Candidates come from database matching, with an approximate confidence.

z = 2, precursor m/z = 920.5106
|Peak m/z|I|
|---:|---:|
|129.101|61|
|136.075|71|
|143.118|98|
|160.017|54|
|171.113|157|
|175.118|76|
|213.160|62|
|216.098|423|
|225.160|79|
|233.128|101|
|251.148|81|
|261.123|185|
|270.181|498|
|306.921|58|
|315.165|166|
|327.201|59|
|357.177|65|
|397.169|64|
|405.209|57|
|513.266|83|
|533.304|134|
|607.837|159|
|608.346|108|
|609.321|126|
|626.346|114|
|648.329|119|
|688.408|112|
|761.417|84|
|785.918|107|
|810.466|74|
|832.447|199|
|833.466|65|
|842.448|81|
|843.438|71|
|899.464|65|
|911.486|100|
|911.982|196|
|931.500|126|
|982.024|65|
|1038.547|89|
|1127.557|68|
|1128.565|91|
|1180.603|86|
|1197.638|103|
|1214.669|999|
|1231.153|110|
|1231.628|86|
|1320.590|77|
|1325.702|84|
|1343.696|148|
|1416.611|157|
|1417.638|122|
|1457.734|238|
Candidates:
1) GIVLNEPSVVALDKNSGK (confidence 0.99)
Elemental formula: C80H138N22O27 | Theoretical neutral mass: 1839.0102 Da | Precursor error: -1.9 ppm | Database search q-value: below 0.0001 | Source protein: Cell shape-determining protein MreB (mreB, A0ABN3ZDS0) | Species: Bacillus atrophaeus | Observed mass: 1839.007 Da
Fragment annotation:
405.209 → y4
533.304 → y5
648.329 → y6
761.417 → y7
832.447 → y8
1214.669 → y12
607.837 → y12++
1343.696 → y13
1457.734 → y14
785.918 → y15++
171.113 → b2
270.181 → b3
626.346 → b6
129.101 → y1-H2O
1197.638 → y12-NH3
1325.702 → y13-H2O
608.346 → b6-H2O
609.321 → b6-NH3
143.118 → a2
911.982 → prec-NH3++
213.160 → IV internal
327.201 → VLN internal
357.177 → LNE internal

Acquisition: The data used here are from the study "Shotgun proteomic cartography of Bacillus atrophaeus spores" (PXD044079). Taxonomy: Bacillus atrophaeus ATCC 9372. The sample: strain: ATCC 9372; material: spores; extract: SDS-PAGE single band, trypsin digest. Protein cleavage by trypsin. Acquisition instrument: Q Exactive HF.